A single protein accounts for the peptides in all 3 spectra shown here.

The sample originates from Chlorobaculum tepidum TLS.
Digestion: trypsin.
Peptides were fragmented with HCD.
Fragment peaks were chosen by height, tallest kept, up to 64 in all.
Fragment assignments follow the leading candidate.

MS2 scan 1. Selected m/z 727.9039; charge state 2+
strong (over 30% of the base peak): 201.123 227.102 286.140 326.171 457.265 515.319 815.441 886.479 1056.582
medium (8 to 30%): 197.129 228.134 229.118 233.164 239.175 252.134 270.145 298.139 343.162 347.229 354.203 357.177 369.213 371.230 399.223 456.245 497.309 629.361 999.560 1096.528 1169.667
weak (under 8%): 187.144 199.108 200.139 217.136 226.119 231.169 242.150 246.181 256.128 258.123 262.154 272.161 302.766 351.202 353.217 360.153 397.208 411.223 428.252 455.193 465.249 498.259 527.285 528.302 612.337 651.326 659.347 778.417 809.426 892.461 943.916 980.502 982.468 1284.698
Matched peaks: 246.181: y2 +VK, 347.229: y3 +T, 515.319: y5 +PA, 629.361: y6 +N, 815.441: y7 +W, 886.479: y8 +A, 999.560: y9 +L, 1056.582: y10 +G, 1169.667: y11 +I, 1284.698: y12 +D, 286.140: b3 +GID, 399.223: b4 +I, 456.245: b5 +G, 497.309: y5-H2O, 612.337: y6-NH3, 371.230: a4, 428.252: a5, 201.123: int(TV), 229.118: int(ID), 242.150: int(GLA), 252.134: int(PAT-H2O), 258.123: int(AW), 270.145: int(PAT), 272.161: int(ATV), 369.213: int(PATV)
Sequence: GIDIGLAWNPATVK, 99%

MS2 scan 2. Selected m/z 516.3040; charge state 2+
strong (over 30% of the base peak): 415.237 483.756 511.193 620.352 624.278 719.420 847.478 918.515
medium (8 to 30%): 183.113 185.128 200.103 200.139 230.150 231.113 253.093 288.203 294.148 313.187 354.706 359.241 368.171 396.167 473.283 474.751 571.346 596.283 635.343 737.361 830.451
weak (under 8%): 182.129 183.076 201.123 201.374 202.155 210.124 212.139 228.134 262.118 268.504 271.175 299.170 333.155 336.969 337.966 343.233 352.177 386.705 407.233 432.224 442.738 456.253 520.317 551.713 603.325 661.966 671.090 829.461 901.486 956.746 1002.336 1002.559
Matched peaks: 288.203: y2 +IR, 359.241: y3 +A, 473.283: y4 +N, 620.352: y5 +F, 719.420: y6 +V, 847.478: y7 +Q, 918.515: y8 +A, 185.128: b2 +IA, 313.187: b3 +Q, 271.175: y2-NH3, 456.253: y4-NH3, 603.325: y5-NH3, 830.451: y7-NH3, 901.486: y8-NH3, 200.103: int(AQ), 200.139: int(QV-CO), 228.134: int(QV), 262.118: int(FN), 299.170: int(AQV), 333.155: int(FNA), 432.224: int(VFNA)
Sequence: IAQVFNAIR, 99%

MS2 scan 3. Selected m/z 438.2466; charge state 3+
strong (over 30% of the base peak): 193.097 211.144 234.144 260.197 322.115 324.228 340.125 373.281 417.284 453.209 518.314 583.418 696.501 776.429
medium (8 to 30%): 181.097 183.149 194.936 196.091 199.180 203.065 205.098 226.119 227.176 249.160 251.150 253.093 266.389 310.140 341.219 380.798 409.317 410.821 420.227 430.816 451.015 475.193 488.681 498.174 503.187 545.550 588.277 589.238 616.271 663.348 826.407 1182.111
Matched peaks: 260.197: y2 +LK, 373.281: y3 +L, 583.418: y5 +PL, 696.501: y6 +L, 417.284: y7++ +H, 518.314: y9++ +SD, 322.115: int(SDH-H2O), 324.228: int(LPL), 340.125: int(SDH), 453.209: int(SDHL), 503.187: int(YSDH)
Sequence: GGYSDHLPLLLK, 99%

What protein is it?
Endonuclease/exonuclease/phosphatase domain-containing protein (CT0957, Q8KDT7).

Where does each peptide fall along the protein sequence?
IAQVFNAIR (77-85), GIDIGLAWNPATVK (132-145), GGYSDHLPLLLK (328-339).

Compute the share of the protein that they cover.
10% of the sequence (35 out of 344 residues).